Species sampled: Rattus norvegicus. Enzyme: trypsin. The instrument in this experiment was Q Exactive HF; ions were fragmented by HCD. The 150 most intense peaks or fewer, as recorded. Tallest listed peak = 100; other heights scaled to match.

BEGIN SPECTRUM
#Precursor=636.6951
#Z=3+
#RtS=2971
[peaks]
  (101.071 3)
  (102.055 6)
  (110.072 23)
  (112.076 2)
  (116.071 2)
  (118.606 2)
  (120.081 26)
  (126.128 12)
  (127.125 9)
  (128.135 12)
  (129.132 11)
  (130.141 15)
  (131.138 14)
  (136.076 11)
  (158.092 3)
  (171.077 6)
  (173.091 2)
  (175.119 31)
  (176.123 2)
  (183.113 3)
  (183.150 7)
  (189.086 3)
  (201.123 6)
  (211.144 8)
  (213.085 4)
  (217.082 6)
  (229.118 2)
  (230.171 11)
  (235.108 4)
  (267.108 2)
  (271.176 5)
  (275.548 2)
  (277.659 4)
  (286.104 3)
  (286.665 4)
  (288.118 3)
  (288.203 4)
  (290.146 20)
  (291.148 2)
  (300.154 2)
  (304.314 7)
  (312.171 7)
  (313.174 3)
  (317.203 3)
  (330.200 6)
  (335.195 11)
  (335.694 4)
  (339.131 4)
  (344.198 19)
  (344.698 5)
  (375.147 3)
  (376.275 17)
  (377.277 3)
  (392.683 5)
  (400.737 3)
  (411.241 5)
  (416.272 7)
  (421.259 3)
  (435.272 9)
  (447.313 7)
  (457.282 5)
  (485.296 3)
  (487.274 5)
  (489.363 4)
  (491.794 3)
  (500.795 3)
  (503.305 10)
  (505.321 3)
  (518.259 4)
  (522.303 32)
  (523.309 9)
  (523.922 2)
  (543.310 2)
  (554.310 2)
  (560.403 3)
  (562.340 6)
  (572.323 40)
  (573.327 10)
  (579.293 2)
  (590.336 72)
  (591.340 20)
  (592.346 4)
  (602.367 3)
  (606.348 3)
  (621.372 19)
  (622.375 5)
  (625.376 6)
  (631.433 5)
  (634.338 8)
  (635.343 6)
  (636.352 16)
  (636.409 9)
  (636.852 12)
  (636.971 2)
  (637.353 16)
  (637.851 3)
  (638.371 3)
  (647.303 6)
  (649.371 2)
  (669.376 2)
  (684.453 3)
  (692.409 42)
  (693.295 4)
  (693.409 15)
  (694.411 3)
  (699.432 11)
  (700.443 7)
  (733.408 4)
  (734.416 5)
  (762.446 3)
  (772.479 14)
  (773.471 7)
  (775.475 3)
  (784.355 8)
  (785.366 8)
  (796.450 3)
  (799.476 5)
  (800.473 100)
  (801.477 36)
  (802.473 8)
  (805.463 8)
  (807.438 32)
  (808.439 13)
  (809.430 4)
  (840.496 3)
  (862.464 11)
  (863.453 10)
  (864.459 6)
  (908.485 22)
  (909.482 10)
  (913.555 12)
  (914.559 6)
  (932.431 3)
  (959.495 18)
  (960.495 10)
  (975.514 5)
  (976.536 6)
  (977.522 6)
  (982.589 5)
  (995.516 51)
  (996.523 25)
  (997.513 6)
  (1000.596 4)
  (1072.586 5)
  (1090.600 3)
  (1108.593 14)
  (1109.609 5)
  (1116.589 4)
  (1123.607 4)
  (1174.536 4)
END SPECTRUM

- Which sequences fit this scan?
  (tmt)-SVSSPLLSTDAVSFLR [0.99]

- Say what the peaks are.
  120.081 imm F
126.128 reporter
127.125 reporter
128.135 reporter
129.132 reporter
130.141 reporter
131.138 reporter
158.092 y1-NH3
171.077 int ST-H2O
175.119 y1
176.123 y1 M+1
183.113 int LS-H2O
183.150 int PL-CO
189.086 int ST
201.123 int LS
211.144 int PL
217.082 int TD
230.171 cleaved tag
235.108 int SF
271.176 y2-NH3
288.118 int TDA
288.203 y2
317.203 b1
416.272 b2
435.272 y3
485.296 b3-H2O
503.305 b3
522.303 y4
523.309 y4 M+1
562.340 a4
572.323 b4-H2O
573.327 b4-H2O M+1
590.336 b4
591.340 b4 M+1
592.346 b4 M+2
621.372 y5
622.375 y5 M+1
669.376 b5-H2O
692.409 y6
693.409 y6 M+1
694.411 y6 M+2
772.479 a6
800.473 b6
801.477 b6 M+1
807.438 y7
808.439 y7 M+1
908.485 y8
909.482 y8 M+1
913.555 b7
914.559 b7 M+1
982.589 b8-H2O
995.516 y9
996.523 y9 M+1
1000.596 b8
1090.600 y10-H2O
1108.593 y10

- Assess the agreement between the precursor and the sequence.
  The calculated value is m/z 636.6928, and the resulting error is +3.6 ppm.